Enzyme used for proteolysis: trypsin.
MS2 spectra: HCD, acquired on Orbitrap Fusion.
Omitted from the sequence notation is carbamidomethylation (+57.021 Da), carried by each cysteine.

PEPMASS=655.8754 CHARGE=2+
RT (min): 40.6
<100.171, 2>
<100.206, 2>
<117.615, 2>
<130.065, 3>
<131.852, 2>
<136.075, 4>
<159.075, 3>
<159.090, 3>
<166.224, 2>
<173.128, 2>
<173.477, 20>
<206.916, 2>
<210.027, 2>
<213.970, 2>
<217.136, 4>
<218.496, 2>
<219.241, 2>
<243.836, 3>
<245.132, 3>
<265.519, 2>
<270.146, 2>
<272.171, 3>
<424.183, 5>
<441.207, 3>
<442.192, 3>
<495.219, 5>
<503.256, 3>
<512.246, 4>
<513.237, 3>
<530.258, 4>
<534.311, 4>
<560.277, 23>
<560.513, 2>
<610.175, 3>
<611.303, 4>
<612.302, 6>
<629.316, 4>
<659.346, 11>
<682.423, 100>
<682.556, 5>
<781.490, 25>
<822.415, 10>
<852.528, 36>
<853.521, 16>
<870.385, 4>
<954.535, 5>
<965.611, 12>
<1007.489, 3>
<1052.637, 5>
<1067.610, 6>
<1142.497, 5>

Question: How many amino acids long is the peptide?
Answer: 13 residues in total.

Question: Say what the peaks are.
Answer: [(272.171, "y2 +PR"), (682.423, "y6"), (781.490, "y7 +V"), (852.528, "y8 +A"), (965.611, "y9 +L"), (1052.637, "y10 +S"), (530.258, "b6"), (441.207, "b5-H2O"), (442.192, "b5-NH3"), (512.246, "b6-H2O"), (612.302, "b7-NH3")]

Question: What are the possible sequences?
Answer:
1. GNSSLAVPVTIPR (prob. 0.99)
Likely co-fragmented peptide: NAHSATTWSGQYVGGAEAR, charge 3, m/z 654.97; its peaks: y5 503.256, y6 560.277, y7 659.346, y10 1007.489